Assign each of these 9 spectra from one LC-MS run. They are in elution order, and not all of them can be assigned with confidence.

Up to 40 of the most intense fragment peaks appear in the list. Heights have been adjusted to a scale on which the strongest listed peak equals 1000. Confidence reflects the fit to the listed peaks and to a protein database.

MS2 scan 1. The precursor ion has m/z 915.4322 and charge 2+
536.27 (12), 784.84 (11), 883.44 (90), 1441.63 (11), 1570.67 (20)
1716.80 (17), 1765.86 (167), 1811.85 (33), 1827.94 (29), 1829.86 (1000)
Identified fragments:
- 536.27: y4+
- 1716.80: y14+
- 1441.63: b12+
- 1570.67: b13+
- 883.44: b8-H2O+
- 1829.86: parent+
First choice: ISTNAEERYTEM[Oxidation]Q[Deamidated]LK
Certainty: strong
Modifications: oxidation on M12 and deamidation on Q13
Chemical formula: C76H124N20O30S
Error: -0.8 ppm
Precursor neutral mass: 1828.850 Da
Residues whose order the peaks leave open: S2-E11, L14-K15

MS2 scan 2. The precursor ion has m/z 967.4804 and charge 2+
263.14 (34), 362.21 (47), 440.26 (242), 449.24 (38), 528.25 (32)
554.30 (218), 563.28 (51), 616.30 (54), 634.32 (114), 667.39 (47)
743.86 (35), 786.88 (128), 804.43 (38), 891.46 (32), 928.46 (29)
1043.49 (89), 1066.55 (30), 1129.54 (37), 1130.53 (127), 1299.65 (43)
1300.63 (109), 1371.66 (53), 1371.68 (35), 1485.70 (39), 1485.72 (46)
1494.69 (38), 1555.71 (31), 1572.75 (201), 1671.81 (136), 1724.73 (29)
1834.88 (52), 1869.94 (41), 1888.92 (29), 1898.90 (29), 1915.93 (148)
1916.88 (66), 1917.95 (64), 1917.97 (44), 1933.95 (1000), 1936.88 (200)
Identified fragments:
- 440.26: y4+
- 554.30: y5+
- 667.39: y6+
- 928.46: y8+
- 1043.49: y9+
- 1130.53: y10+
- 1300.63: y12+
- 1371.66: y13+
- 1485.72: y14+
- 1572.75: y15+
- 786.88: y15++
- 1671.81: y16+
- 1834.88: y17+
- 263.14: b2+
- 362.21: b3+
- 449.24: b4+
- 563.28: b5+
- 634.32: b6+
- 804.43: b8+
- 891.46: b9+
- 1494.69: b14+
- 1555.71: y15-NH3+
- 616.30: b6-H2O+
- 1933.95: parent+
First choice: VYVSNAGLSN[Deamidated]M[Oxidation]NINPAPR
Certainty: strong
Competing matches: VYVSNAGLSNM[Oxidation]N[Deamidated]INPAPR (very weak)
Modifications: deamidation on N10 and oxidation on M11
Chemical formula: C82H132N24O28S
Error: +5.1 ppm
Precursor neutral mass: 1932.946 Da
Residues whose order the peaks leave open: G7-L8, M11-N12, P15-R18

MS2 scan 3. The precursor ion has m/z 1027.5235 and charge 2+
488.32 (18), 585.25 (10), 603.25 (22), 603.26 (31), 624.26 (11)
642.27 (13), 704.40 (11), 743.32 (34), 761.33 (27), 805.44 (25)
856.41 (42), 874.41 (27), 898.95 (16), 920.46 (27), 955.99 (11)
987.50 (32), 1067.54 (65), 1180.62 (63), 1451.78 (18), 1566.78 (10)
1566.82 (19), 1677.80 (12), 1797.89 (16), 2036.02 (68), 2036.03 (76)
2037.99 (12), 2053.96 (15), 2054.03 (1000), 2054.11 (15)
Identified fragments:
- 488.32: y4+
- 704.40: y6+
- 805.44: y7+
- 920.46: y8+
- 1067.54: y9+
- 1180.62: y10+
- 1451.78: y13+
- 1566.82: y14+
- 898.95: y16++
- 603.26: b6+
- 761.33: b8+
- 874.41: b9+
- 987.50: b10+
- 585.25: b6-H2O+
- 642.27: b7-H2O+
- 743.32: b8-H2O+
- 856.41: b9-H2O+
- 2054.03: parent+
First choice: SGITEN[Deamidated]GTIIFDTTDNKVK
Certainty: very strong
Modifications: deamidation on N6
Chemical formula: C88H144N22O34
Error: +5.3 ppm
Precursor neutral mass: 2053.032 Da
Residues whose order the peaks leave open: S1-I3, T4-E5, G7-T8, T14-D15, N16-K19

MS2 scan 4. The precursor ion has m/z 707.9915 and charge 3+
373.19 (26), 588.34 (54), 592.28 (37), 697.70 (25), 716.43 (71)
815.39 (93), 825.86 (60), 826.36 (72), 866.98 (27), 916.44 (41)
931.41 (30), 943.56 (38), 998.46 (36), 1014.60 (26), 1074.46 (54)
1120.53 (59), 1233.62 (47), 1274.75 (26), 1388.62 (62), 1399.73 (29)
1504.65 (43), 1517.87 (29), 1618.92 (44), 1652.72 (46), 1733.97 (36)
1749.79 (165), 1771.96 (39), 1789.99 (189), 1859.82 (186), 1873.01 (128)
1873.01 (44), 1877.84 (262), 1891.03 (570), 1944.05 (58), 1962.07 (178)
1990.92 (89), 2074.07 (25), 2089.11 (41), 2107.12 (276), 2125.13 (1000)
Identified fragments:
- 592.28: y5+
- 1074.46: y9+
- 1388.62: y12+
- 825.86: y14++
- 1749.79: y15+
- 1877.84: y16+
- 1990.92: y17+
- 373.19: b3+
- 1859.82: y16-H2O+
- 826.36: y14++ 13C
First choice: MIQVFDGEKGYFDQ[Deamidated]MGQK
Certainty: weak
Competing matches: MIQVFDGEKGYFDQMGQ[Deamidated]K (weak)
Precursor neutral mass: 2120.953 Da

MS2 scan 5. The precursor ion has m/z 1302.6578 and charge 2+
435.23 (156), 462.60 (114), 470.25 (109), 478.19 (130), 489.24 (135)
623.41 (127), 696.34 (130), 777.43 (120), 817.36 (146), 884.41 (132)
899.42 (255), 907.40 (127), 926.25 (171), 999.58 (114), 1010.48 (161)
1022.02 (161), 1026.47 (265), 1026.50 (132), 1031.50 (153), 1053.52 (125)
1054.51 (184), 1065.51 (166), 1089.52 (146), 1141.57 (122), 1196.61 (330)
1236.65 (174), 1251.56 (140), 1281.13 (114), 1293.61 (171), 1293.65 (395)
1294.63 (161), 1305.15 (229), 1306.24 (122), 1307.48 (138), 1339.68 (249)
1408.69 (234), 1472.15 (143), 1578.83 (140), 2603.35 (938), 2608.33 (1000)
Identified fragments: none
First choice: unassigned
Precursor neutral mass: 2603.301 Da

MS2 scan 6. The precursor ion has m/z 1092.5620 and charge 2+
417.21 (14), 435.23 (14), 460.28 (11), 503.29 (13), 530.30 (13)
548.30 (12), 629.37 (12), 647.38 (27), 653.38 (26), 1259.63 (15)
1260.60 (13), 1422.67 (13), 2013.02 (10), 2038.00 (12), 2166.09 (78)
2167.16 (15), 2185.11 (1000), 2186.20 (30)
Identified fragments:
- 460.28: y4+
- 1260.60: y11+
- 2013.02: y17+
- 435.23: b4+
- 548.30: b5+
- 647.38: b6+
- 417.21: b4-H2O+
- 530.30: b5-H2O+
- 629.37: b6-H2O+
First choice: GIYTIVLYDQNNTN[Deamidated]IEALK selected as M+1
Certainty: moderate
Competing matches: GIYTIVLYDQ[Deamidated]NNTNIEALK selected as M+1 (very weak)
Precursor neutral mass: 2183.109 Da (M+1 peak)

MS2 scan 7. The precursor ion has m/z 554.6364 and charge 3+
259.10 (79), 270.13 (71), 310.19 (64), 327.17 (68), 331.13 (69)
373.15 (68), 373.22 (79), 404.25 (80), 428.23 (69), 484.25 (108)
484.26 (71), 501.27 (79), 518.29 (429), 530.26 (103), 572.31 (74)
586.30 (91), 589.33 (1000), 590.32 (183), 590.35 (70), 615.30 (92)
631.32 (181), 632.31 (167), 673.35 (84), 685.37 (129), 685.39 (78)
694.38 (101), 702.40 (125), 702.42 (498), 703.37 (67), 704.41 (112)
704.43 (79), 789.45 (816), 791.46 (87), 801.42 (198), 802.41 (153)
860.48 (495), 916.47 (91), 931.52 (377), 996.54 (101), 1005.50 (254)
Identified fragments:
- 404.25: y4+
- 518.29: y5+
- 589.33: y6+
- 702.42: y7+
- 789.45: y8+
- 860.48: y9+
- 931.52: y10+
- 484.25: b6+
- 631.32: b7+
- 801.42: b9+
- 501.27: y5-NH3+
- 572.31: y6-NH3+
- 685.39: y7-NH3+
- 259.10: int NSG
First choice: GGAGLQFVAASIANSGLK selected as M+1
Certainty: moderate
Competing matches: GGAGLQ[Deamidated]FVAASIANSGLK (very weak)
Precursor neutral mass: 1660.887 Da (M+1 peak)

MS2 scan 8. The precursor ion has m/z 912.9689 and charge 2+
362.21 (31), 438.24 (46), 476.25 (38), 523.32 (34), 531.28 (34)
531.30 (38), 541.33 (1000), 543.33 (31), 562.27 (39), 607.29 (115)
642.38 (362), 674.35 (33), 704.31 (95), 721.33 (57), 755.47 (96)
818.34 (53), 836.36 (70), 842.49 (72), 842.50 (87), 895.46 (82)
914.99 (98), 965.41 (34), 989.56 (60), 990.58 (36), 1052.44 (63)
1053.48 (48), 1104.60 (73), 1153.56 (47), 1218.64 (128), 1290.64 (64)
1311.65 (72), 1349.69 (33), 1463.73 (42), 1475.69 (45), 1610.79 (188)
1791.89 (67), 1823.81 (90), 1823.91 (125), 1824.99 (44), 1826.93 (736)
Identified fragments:
- 541.33: y5+
- 642.38: y6+
- 755.47: y7+
- 842.50: y8+
- 989.56: y9+
- 1104.60: y10+
- 1218.64: y11+
- 1349.69: y12+
- 1463.73: y13+
- 1610.79: y14+
- 362.21: b3+
- 476.25: b4+
- 607.29: b5+
- 721.33: b6+
- 836.36: b7+
- 523.32: y5-H2O+
- 704.31: b6-NH3+
- 818.34: b7-H2O+
- 965.41: b8-H2O+
- 1052.44: b9-H2O+
First choice: TLFNMNN[Deamidated]FSITPPLSK
Certainty: very strong
Modifications: deamidation on N7
Chemical formula: C83H129N19O25S
Error: +5.7 ppm
Precursor neutral mass: 1823.923 Da
Residues whose order the peaks leave open: T1-L2, P12-K16

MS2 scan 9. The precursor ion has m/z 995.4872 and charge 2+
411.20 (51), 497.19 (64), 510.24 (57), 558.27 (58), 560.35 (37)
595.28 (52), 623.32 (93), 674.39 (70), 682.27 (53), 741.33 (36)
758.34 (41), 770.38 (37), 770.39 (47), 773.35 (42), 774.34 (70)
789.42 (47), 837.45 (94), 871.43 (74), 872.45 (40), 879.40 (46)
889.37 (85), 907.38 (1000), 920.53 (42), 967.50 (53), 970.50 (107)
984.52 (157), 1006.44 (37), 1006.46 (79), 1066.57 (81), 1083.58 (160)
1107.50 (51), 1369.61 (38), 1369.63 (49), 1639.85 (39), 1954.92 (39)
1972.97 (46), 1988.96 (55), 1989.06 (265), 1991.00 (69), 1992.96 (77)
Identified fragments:
- 497.19: y4+
- 682.27: y6+
- 907.38: y8+
- 1006.44: y9+
- 560.35: b5+
- 674.39: b6+
- 837.45: b7+
- 984.52: b8+
- 1083.58: b9+
- 889.37: y8-H2O+
- 967.50: b8-NH3+
- 1066.57: b9-NH3+
- 411.20: int PQGQ
- 558.27: int PQGQF
First choice: LVIYANYFVPQGQFTDD
Certainty: strong
Modifications: none
Chemical formula: C94H132N20O28
Error: +3.9 ppm
Precursor neutral mass: 1988.960 Da
Termini: one end was not made by the enzyme
Residues whose order the peaks leave open: L1-A5, P10-Q11, G12-Q13, F14-D17

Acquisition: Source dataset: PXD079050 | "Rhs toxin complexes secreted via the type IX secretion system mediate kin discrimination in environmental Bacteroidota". In terms of species, the sample is from Chryseobacterium nematophagum. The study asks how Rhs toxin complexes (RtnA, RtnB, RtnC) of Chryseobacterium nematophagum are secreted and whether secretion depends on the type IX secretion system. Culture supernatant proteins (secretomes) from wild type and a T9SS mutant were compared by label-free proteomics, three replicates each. The sample: material: culture supernatant (secreted proteins); genotype: wild type; time: overnight culture; extract: TCA precipitation. Proteolytic enzyme: trypsin. Measurements were performed with timsTOF HT as the instrument.